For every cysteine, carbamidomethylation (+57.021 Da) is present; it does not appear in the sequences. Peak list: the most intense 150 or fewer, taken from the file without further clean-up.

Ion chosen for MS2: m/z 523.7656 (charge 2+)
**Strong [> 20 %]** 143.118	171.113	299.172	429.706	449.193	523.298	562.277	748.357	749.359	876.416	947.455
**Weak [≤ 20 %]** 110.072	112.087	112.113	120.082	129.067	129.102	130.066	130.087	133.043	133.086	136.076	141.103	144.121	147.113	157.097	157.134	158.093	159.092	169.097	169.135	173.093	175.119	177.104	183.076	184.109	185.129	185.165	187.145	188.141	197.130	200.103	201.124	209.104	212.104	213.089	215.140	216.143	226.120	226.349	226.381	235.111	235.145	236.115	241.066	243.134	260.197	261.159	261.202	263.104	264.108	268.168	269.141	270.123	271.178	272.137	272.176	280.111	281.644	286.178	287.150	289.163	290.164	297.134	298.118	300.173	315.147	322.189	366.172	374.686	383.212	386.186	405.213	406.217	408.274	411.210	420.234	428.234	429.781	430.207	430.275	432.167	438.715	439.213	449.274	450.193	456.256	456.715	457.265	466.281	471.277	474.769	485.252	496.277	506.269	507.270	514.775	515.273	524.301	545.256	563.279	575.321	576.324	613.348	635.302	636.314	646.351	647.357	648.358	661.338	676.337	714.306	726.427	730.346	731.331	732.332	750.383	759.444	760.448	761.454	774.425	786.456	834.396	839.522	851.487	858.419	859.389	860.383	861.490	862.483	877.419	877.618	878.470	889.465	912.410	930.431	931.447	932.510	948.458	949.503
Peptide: VAQWLCNR
Probability correct: 0.99
Mods: only the fixed ones | Theoretical neutral mass: 1045.5127 Da | Matched intensity: 59% | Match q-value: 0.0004 | Species: Homo sapiens
Ion assignments: 748.36 y5, 562.28 y4, 449.19 y3, 876.42 y6, 143.12 a2, 749.36 y5 iso1, 171.11 b2, 947.46 y7, 299.17 b3, 859.39 y6-NH3, 877.42 y6 iso1, 200.10 internal AQ, 563.28 y4 iso1, 948.46 y7 iso1, 289.16 y2, 175.12 y1, 432.17 y3-NH3, 287.15 internal QW-CO, 450.19 y3 iso1, 731.33 y5-NH3, 930.43 y7-NH3, 159.09 imm. W, 300.17 internal WL, 386.19 internal AQW, 315.15 internal QW, 272.14 y2-NH3, 366.17 y5-NH3^2, 545.26 y4-NH3, 281.64 y4^2, 271.18 a3, 133.04 imm. C(cam), 144.12 a2 iso1, 485.25 b4, 272.18 internal WL-CO, 439.21 y6^2 iso1, 290.16 y2 iso1, 438.72 y6^2, 158.09 y1-NH3, 112.09 imm. R-NH3, 374.69 y5^2, 732.33 y5-NH3 iso1

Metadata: Sampled organism(s): Homo sapiens. Pan-14-3-3 antibody immunoprecipitation from 1 mg lysate on protein A/G magnetic beads, on-bead trypsin digestion, C18 desalting; nanoLC C18 50 cm, 68 min gradient, Orbitrap Exploris 480, DDA HCD positive mode. Experimental condition: strain: MCF7; material: cells; extract: pan-14-3-3 immunoprecipitation. Proteolysis: trypsin. The mass spectrometer used was Orbitrap Exploris 480, with HCD as the fragmentation method.